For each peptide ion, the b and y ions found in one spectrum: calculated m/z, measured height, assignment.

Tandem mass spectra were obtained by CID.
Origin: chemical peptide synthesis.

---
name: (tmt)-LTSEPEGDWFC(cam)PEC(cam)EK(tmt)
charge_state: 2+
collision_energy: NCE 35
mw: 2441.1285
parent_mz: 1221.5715
mz: [343.254, 376.276, 444.302, 505.318, 531.334, 660.377, 665.349, 757.429, 794.392, 886.472, 891.444, 943.493, 1050.448, 1051.475, 1058.520, 1198.543, 1244.600, 1384.623, 1391.668, 1499.650, 1551.699, 1556.671, 1685.714, 1777.794, 1782.766, 1911.809, 1998.841]
h: [0.01, 0.05, 0.08, 0.06, 0.11, 0.66, 0.13, 0.05, 0.04, 0.20, 0.66, 0.03, 0.03, 0.34, 1.00, 0.18, 0.11, 0.69, 0.17, 0.06, 0.23, 0.15, 0.02, 0.05, 0.44, 0.03, 0.05]
assignment: ["b1", "y1", "b2", "y2", "b3", "b4", "y3", "b5", "y4", "b6", "y5", "b7", "y15++", "y6", "b8", "y7", "b9", "y8", "b10", "y9", "b11", "y10", "y11", "b13", "y12", "y13", "y14"]

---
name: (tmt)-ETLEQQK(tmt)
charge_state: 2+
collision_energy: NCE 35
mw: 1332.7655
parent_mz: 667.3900
mz: [359.213, 376.276, 437.763, 460.260, 488.287, 504.334, 573.345, 632.393, 702.387, 761.435, 830.446, 874.520, 958.504, 975.567]
h: [0.73, 0.62, 0.01, 0.53, 0.02, 0.34, 0.65, 0.95, 1.00, 0.70, 0.45, 0.38, 0.48, 1.00]
assignment: ["b1", "y1", "y5++", "b2", "y6++", "y2", "b3", "y3", "b4", "y4", "b5", "y5", "b6", "y6"]

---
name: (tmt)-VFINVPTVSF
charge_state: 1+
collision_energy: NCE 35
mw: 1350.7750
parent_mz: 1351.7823
mz: [476.307, 550.287, 589.391, 703.434, 802.502, 899.555, 1000.603, 1099.671, 1186.703]
h: [0.10, 0.03, 0.13, 0.54, 1.00, 0.01, 0.10, 0.35, 0.19]
assignment: ["b2", "y5", "b3", "b4", "b5", "b6", "b7", "b8", "b9"]

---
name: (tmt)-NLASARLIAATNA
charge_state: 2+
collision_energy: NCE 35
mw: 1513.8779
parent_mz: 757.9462
mz: [305.146, 344.213, 421.756, 447.220, 457.297, 478.298, 528.334, 534.840, 570.359, 605.877, 615.366, 656.401, 686.403, 713.422, 829.489, 842.505, 900.526, 955.589, 987.558, 1058.595, 1068.673, 1139.710, 1171.679, 1210.747, 1311.795]
h: [0.01, 0.10, 0.06, 0.02, 0.09, 0.04, 0.09, 0.08, 0.11, 0.16, 0.09, 0.21, 0.04, 1.00, 0.03, 0.03, 0.04, 0.02, 0.11, 0.18, 0.08, 0.06, 0.09, 0.06, 0.03]
assignment: ["y3", "b1", "b6++", "y5", "b2", "b7++", "b3", "b8++", "b9++", "b10++", "b4", "b11++", "b5", "b12++", "y8", "b6", "y9", "b7", "y10", "y11", "b8", "b9", "y12", "b10", "b11"]

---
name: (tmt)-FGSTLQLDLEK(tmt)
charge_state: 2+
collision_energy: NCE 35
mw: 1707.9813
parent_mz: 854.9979
mz: [376.276, 377.239, 434.260, 487.790, 505.318, 521.292, 594.855, 618.402, 622.340, 733.429, 735.424, 863.482, 974.572, 976.567, 1087.656, 1091.593, 1188.704, 1204.677, 1275.736, 1332.757, 1333.720]
h: [0.37, 0.18, 0.06, 0.02, 0.13, 0.09, 0.05, 1.00, 0.17, 0.28, 0.21, 0.21, 0.17, 0.18, 0.13, 0.85, 0.09, 0.10, 0.06, 0.18, 0.38]
assignment: ["y1", "b1", "b2", "y6++", "y2", "b3", "y8++", "y3", "b4", "y4", "b5", "b6", "y6", "b7", "y7", "b8", "y8", "b9", "y9", "y10", "b10"]

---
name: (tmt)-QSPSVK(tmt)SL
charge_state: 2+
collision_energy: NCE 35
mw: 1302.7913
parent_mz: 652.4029
mz: [358.229, 430.276, 445.261, 473.792, 542.314, 543.340, 576.392, 586.856, 629.346, 675.460, 728.414, 762.492, 859.545, 946.577]
h: [0.70, 0.01, 0.66, 0.04, 0.04, 0.91, 0.30, 0.82, 0.24, 0.08, 0.20, 0.09, 1.00, 0.96]
assignment: ["b1", "y6++", "b2", "y7++", "b3", "b6++", "y3", "b7++", "b4", "y4", "b5", "y5", "y6", "y7"]